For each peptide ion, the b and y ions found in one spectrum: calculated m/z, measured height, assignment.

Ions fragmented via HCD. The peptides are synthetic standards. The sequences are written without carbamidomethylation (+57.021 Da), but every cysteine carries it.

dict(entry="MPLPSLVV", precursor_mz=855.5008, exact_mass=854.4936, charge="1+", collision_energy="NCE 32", moz=[217.155, 229.101, 330.239, 342.185, 417.271, 439.237, 514.324, 526.269, 627.408, 639.353, 724.460, 738.422], intensity=[7, 17, 5, 72, 2, 11, 100, 16, 8, 28, 10, 26], ion=["y2", "b2", "y3", "b3", "y4", "b4", "y5", "b5", "y6", "b6", "y7", "b7"])

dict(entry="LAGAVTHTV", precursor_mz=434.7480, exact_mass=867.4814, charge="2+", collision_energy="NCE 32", moz=[110.071, 118.086, 185.128, 219.134, 242.150, 313.187, 356.193, 457.241, 556.309, 627.346, 684.367, 755.405], intensity=[45, 10, 96, 11, 38, 7, 87, 61, 31, 14, 100, 74], ion=["imm. H", "y1", "b2", "y2", "b3", "b4", "y3", "y4", "y5", "y6", "y7", "y8"])

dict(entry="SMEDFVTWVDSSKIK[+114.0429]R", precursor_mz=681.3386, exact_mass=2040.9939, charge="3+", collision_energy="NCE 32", moz=[175.119, 219.080, 348.122, 416.754, 463.149, 474.267, 523.801, 610.218, 616.841, 667.365, 716.899, 745.468, 790.433, 832.500, 847.947, 912.468, 947.527, 1046.595, 1232.675, 1333.722, 1432.791], intensity=[24, 51, 10, 5, 7, 7, 18, 5, 40, 76, 44, 9, 24, 41, 35, 58, 100, 73, 46, 45, 6], ion=["y1", "b2", "b3", "y6++", "b4", "y7++", "y8++", "b5", "y9++", "y10++", "y11++", "y5", "y12++", "y6", "y13++", "y14++", "y7", "y8", "y9", "y10", "y11"])

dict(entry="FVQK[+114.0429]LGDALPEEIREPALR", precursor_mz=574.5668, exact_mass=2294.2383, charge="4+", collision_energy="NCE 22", moz=[247.144, 365.716, 375.203, 403.891, 427.764, 441.586, 451.740, 456.293, 487.259, 543.801, 556.807, 605.333, 617.341, 641.022, 661.875, 683.708, 697.394, 716.731, 730.425, 754.907, 783.418, 839.960, 973.510, 1086.594], intensity=[7, 2, 3, 16, 1, 2, 2, 1, 6, 6, 2, 100, 1, 4, 8, 14, 7, 2, 2, 8, 15, 2, 7, 3], ion=["b2", "b5++", "b3", "y10+++", "y7++", "y11+++", "b7++", "y4", "b8++", "b9++", "y9++", "y10++", "b4", "y16+++", "y11++", "y17+++", "y12++", "y18+++", "b5", "y13++", "y14++", "y15++", "b8", "b9"])

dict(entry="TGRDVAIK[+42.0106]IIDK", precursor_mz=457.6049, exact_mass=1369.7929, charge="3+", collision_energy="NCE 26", moz=[147.113, 215.606, 244.658, 262.140, 265.140, 300.659, 329.710, 357.201, 375.224, 386.252, 421.771, 430.204, 442.253, 488.308, 498.795, 529.273, 600.310, 635.380, 658.413, 713.394, 771.497, 842.535, 883.500, 996.584], intensity=[16, 2, 2, 28, 2, 7, 13, 2, 27, 20, 2, 9, 10, 49, 1, 18, 100, 9, 76, 25, 37, 3, 10, 2], ion=["y1", "b4++", "y4++", "y2", "b5++", "b6++", "y5++", "b7++", "y3", "y6++", "y7++", "b4", "b8++", "y4", "b9++", "b5", "b6", "y11++", "y5", "b7", "y6", "y7", "b8", "b9"])

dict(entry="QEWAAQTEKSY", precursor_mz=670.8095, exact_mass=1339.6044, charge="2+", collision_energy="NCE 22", moz=[182.081, 258.108, 269.113, 397.208, 444.188, 515.225, 526.251, 542.259, 580.273, 586.262, 627.298, 714.321, 755.357, 826.394, 897.431, 944.411, 1072.506, 1083.510, 1212.553], intensity=[20, 55, 48, 35, 18, 18, 22, 25, 31, 13, 67, 11, 46, 86, 71, 13, 6, 100, 9], ion=["y1", "b2", "y2", "y3", "b3", "b4", "y4", "y9++", "b10++", "b5", "y5", "b6", "y6", "y7", "y8", "b8", "b9", "y9", "y10"])

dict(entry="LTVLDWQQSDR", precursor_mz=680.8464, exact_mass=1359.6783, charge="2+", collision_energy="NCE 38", moz=[175.119, 215.139, 290.146, 314.207, 377.178, 410.191, 427.292, 505.237, 633.295, 819.374, 934.401, 1047.485, 1146.554, 1247.601], intensity=[52, 40, 5, 7, 16, 2, 1, 24, 30, 100, 86, 64, 30, 8], ion=["y1", "b2", "y2", "b3", "y3", "y6++", "b4", "y4", "y5", "y6", "y7", "y8", "y9", "y10"])

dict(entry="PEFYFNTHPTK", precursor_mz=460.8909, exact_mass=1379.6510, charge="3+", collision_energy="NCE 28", moz=[147.113, 227.103, 241.640, 248.160, 292.164, 345.213, 349.185, 374.171, 422.719, 482.272, 504.251, 518.730, 537.234, 577.785, 583.320, 642.306, 684.303, 697.363, 798.346, 844.431, 1007.495], intensity=[26, 89, 7, 13, 10, 100, 7, 32, 17, 20, 30, 8, 26, 44, 25, 25, 12, 35, 6, 45, 14], ion=["y1", "b2", "y4++", "y2", "y5++", "y3", "y6++", "b3", "y7++", "y4", "y8++", "b8++", "b4", "y9++", "y5", "y10++", "b5", "y6", "b6", "y7", "y8"])